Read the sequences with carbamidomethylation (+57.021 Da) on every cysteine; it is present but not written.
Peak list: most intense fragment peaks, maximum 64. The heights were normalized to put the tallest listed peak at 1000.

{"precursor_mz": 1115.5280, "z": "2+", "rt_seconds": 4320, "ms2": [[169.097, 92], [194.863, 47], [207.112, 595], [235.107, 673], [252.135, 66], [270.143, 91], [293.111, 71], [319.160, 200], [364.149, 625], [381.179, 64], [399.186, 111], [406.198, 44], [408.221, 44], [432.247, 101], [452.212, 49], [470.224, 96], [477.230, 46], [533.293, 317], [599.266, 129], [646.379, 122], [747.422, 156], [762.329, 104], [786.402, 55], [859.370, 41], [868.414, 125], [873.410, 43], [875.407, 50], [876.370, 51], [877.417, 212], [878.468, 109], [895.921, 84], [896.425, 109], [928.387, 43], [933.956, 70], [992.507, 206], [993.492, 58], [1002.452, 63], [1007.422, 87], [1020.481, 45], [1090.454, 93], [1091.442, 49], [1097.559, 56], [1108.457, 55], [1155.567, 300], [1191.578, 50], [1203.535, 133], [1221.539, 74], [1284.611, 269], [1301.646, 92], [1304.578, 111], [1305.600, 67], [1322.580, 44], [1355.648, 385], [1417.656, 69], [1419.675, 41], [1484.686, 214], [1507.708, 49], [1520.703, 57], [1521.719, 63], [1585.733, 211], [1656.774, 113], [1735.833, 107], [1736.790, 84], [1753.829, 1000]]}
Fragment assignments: 319.160 is y3 | 432.247 is y4 | 533.293 is y5 | 646.379 is y6 | 747.422 is y7 | 878.468 is y8 | 992.507 is y9 | 1155.567 is y10 | 1284.611 is y11 | 1355.648 is y12 | 1484.686 is y13 | 1585.733 is y14 | 1656.774 is y15 | 1753.829 is y16 | 877.417 is y16^2 | 933.956 is y17^2 | 235.107 is b2 | 364.149 is b3 | 477.230 is b4 | 875.407 is b8 | 1735.833 is y16-H2O | 1736.790 is y16-NH3 | 868.414 is y16-H2O^2 | 207.112 is a2 | 169.097 is PA internal | 252.135 is PAT-H2O internal | 270.143 is PAT internal | 293.111 is YE internal | 399.186 is PATE internal | 406.198 is YEL internal | 470.224 is PATEA internal | 599.266 is PATEAE internal
Proposed peptides:
#1 AYELPATEAEYNMTITIGDK - very high, 99%
PTMs: none
Formula: C98H152N22O35S
Monoisotopic mass: 2229.0511 Da
Intensity explained: 77%
Bonds covered: 16 of 19
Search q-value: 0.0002
Protein match: Uncharacterized protein (PBR_0282, D8DV03)
Location: 191-210
Taxon: Segatella baroniae
Residues the ladder does not order: A1-Y2, G18-K20

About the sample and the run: Sample source (organism): Segatella baroniae B14. Sample details: strain: B14; material: cells; medium: M2-B. The proteins underwent trypsin digestion. MS2 spectra: HCD, acquired on Q Exactive HF.